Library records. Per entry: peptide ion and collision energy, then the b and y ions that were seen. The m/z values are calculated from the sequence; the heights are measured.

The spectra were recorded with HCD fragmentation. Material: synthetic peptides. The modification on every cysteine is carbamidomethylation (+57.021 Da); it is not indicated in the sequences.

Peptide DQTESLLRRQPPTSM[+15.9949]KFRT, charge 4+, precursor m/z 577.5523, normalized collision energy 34
120.066 ... 60 y1; 244.093 ... 373 b2; 276.167 ... 72 y2;
345.140 ... 36 b3; 349.686 ... 48 y5 2+; 393.202 ... 24 y6 2+;
423.235 ... 253 y3; 508.271 ... 24 b13 3+; 540.779 ... 60 y9 2+;
545.303 ... 72 y13 3+; 550.296 ... 36 b9 2+; 551.330 ... 205 y4;
582.998 ... 12 y14 3+; 612.009 ... 108 y15 3+; 614.326 ... 36 b10 2+;
655.023 ... 337 y16 3+; 688.705 ... 999 y17 3+; 698.365 ... 60 y5;
711.378 ... 24 b12 2+; 731.392 ... 48 y18 3+; 761.902 ... 24 b13 2+;
785.397 ... 24 y6; 805.418 ... 36 b14 2+

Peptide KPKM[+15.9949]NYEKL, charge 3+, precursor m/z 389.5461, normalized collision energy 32
132.102 ... 409 y1; 226.155 ... 999 b2; 260.197 ... 818 y2;
389.239 ... 272 y3; 454.221 ... 136 b7 2+; 471.242 ... 136 y7 2+;
501.285 ... 45 b4; 519.768 ... 409 y8 2+; 552.303 ... 227 y4;
666.346 ... 136 y5; 813.381 ... 227 y6; 907.434 ... 91 b7;
941.476 ... 136 y7

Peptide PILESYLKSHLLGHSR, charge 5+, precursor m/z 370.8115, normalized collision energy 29
175.119 ... 100 y1; 200.109 ... 130 y3 2+; 211.144 ... 559 b2;
228.138 ... 10 y6 3+; 228.619 ... 100 y4 2+; 262.151 ... 280 y2;
273.824 ... 30 y7 3+; 285.161 ... 170 y5 2+; 302.835 ... 40 y8 3+;
324.228 ... 330 b3; 341.703 ... 120 y6 2+; 345.533 ... 100 y9 3+;
383.228 ... 260 y10 3+; 399.210 ... 150 y3; 410.233 ... 220 y7 2+;
437.582 ... 90 y11 3+; 453.271 ... 180 b4; 453.749 ... 470 y8 2+;
456.231 ... 999 y4; 466.593 ... 130 y12 3+; 509.607 ... 30 y13 3+;
517.796 ... 509 y9 2+; 540.303 ... 110 b5; 547.302 ... 30 y14 3+;
569.315 ... 839 y5; 574.338 ... 250 y10 2+; 584.822 ... 10 b10 2+;
655.870 ... 80 y11 2+; 682.399 ... 370 y6; 699.386 ... 160 y12 2+;
763.907 ... 50 y13 2+; 819.458 ... 80 y7; 906.490 ... 150 y8;
1034.585 ... 30 y9

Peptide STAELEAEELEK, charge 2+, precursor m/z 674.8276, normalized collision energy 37
147.113 ... 391 y1; 189.087 ... 695 b2; 260.124 ... 369 b3;
276.155 ... 521 y2; 389.167 ... 434 b4; 389.239 ... 760 y3;
502.251 ... 43 b5; 518.282 ... 630 y4; 545.269 ... 43 y9 2+;
647.325 ... 413 y5; 718.362 ... 999 y6; 847.404 ... 847 y7;
960.488 ... 695 y8; 1089.531 ... 261 y9; 1160.568 ... 261 y10

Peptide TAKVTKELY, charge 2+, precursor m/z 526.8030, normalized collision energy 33
173.092 ... 559 b2; 182.081 ... 929 y1; 295.165 ... 480 y2;
301.187 ... 280 b3; 315.203 ... 30 b6 2+; 379.724 ... 270 b7 2+;
400.255 ... 679 b4; 424.208 ... 40 y3; 436.266 ... 669 b8 2+;
440.761 ... 999 y7 2+; 476.279 ... 300 y8 2+; 501.303 ... 210 b5;
552.303 ... 330 y4; 629.398 ... 130 b6; 653.350 ... 799 y5;
752.419 ... 799 y6; 758.441 ... 380 b7; 871.525 ... 180 b8;
880.514 ... 589 y7; 951.551 ... 60 y8

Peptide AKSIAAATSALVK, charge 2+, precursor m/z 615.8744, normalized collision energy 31
147.113 ... 210 y1; 200.139 ... 759 b2; 246.181 ... 120 y2;
287.171 ... 220 b3; 359.265 ... 60 y3; 400.255 ... 160 b4;
430.302 ... 50 y4; 471.293 ... 120 b5; 493.287 ... 10 b11 2+;
517.334 ... 80 y5; 542.330 ... 60 b6; 580.356 ... 200 y12 2+;
613.367 ... 50 b7; 618.382 ... 160 y6; 689.419 ... 320 y7;
714.414 ... 20 b8; 760.456 ... 549 y8; 801.446 ... 20 b9;
831.493 ... 909 y9; 872.484 ... 60 b10; 944.578 ... 280 y10;
985.568 ... 70 b11; 1031.609 ... 999 y11; 1084.636 ... 40 b12

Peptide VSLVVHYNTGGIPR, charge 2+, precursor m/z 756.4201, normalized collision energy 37
175.119 ... 60 y1; 187.108 ... 140 b2; 272.172 ... 170 y2;
300.192 ... 420 b3; 385.256 ... 20 y3; 399.260 ... 220 b4;
442.277 ... 20 y4; 498.329 ... 20 b5; 507.759 ... 340 y9 2+;
557.294 ... 70 y10 2+; 600.346 ... 130 y6; 606.828 ... 30 y11 2+;
635.388 ... 60 b6; 663.370 ... 30 y12 2+; 706.886 ... 30 y13 2+;
714.389 ... 470 y7; 798.451 ... 20 b7; 877.453 ... 939 y8;
1014.512 ... 999 y9; 1113.580 ... 569 y10; 1127.584 ... 20 b11;
1212.648 ... 160 y11; 1325.732 ... 30 y12

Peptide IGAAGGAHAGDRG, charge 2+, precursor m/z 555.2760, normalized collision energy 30
171.113 ... 230 b2; 232.140 ... 90 y2; 242.150 ... 300 b3;
306.646 ... 70 y6 2+; 313.187 ... 70 b4; 342.165 ... 30 y7 2+;
370.675 ... 50 y8 2+; 399.186 ... 250 y9 2+; 404.189 ... 160 y4;
427.230 ... 20 b6; 434.705 ... 470 y10 2+; 470.223 ... 519 y11 2+;
475.226 ... 250 y5; 498.267 ... 40 b7; 498.734 ... 999 y12 2+;
517.760 ... 40 b12 2+; 612.285 ... 310 y6; 635.326 ... 80 b8;
683.322 ... 110 y7; 706.363 ... 60 b9; 740.343 ... 200 y8;
797.365 ... 589 y9; 868.402 ... 220 y10; 878.411 ... 40 b11;
939.439 ... 90 y11; 996.461 ... 200 y12